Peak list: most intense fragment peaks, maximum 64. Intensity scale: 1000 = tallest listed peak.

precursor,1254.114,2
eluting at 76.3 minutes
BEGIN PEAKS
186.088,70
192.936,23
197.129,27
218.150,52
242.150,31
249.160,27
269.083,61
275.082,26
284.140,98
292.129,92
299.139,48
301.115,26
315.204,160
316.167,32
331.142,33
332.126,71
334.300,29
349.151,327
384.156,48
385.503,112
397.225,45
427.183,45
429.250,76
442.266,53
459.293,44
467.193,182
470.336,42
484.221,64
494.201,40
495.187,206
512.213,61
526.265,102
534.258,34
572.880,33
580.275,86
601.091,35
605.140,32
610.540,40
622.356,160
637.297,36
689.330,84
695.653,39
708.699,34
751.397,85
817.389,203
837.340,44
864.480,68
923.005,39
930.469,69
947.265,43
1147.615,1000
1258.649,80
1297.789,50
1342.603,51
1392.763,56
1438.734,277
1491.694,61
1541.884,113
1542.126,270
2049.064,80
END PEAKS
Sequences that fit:
1. QGYYIDDTIYQPWLEYQIAK [0.99]
Modifications: none; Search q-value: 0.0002; Order not fixed by the main ion series: Q1-G2, I5-I9, Y10-Q11, P12-W13, Q17-I18, A19-K20
Explained peaks: 186.09 b2 | 218.15 y2 | 242.15 internal-QI | 284.14 internal-PW | 292.13 internal-YQ | 331.14 b3-H2O | 332.13 b3-NH3 | 349.15 b3 | 384.16 internal-GYY | 397.23 internal-PWL | 442.27 y4-NH3 | 459.29 y4 | 484.22 a4 | 494.20 b4-H2O | 495.19 b4-NH3 | 512.21 b4 | 526.27 internal-PWLE | 534.26 internal-LEYQ | 622.36 y5 | 689.33 internal-PWLEY | 751.40 y6 | 817.39 internal-PWLEYQ | 837.34 b7-H2O | 864.48 y7 | 1147.62 y9 | 1258.65 y10-NH3 | 1342.60 b11-H2O | 1438.73 y11

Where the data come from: Experimental condition: organism: Treponema phagedenis; material: cell pellet. Peptides were produced with trypsin as the protease. Spectra were acquired on Q Exactive.